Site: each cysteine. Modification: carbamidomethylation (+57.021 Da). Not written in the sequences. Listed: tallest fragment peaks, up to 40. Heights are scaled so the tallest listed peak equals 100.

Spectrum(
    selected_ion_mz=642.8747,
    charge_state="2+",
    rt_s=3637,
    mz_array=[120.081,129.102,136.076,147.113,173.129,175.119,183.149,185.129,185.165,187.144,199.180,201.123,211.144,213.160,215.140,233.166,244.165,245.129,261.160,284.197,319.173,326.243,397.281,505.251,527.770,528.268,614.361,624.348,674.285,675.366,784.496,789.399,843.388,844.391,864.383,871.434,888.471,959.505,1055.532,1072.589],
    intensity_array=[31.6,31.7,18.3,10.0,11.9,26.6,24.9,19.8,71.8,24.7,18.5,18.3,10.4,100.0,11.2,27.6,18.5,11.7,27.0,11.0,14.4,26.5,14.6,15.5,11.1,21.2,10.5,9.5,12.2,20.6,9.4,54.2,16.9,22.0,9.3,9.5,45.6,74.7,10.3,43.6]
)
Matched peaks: {"y1": 175.12, "y3": 319.17, "y4": 505.25, "y7": 789.40, "y8": 888.47, "y9": 959.51, "y10": 1072.59, "b2": 213.16, "b3": 326.24, "b4": 397.28, "y8-NH3": 871.43, "a2": 185.17, "int. IA": 185.13, "int. IAV": 284.20}
Rank 1: VLIAVNGLWGSR
Assignment confidence: very strong, 99%
Mods: none | Mass error: -0.1 ppm | Matched intensity: 54% | Backbone bonds with an ion: 7 of 11 | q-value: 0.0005 | Protein match: Alanine--glyoxylate aminotransferase (PSYICH_LOCUS15400, A0A9P0DAQ4) | Location: 95-106 | Taxon: Psylliodes chrysocephalus | Order not fixed by the main ion series: V1-L2, N6-L8, G10-S11

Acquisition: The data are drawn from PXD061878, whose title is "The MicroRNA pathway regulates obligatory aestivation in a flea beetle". Origin (species): Psylliodes chrysocephalus. Experimental condition: material: whole body, adult females (pool of 4). Proteins were cut into peptides with trypsin. Acquired on Q Exactive with HCD.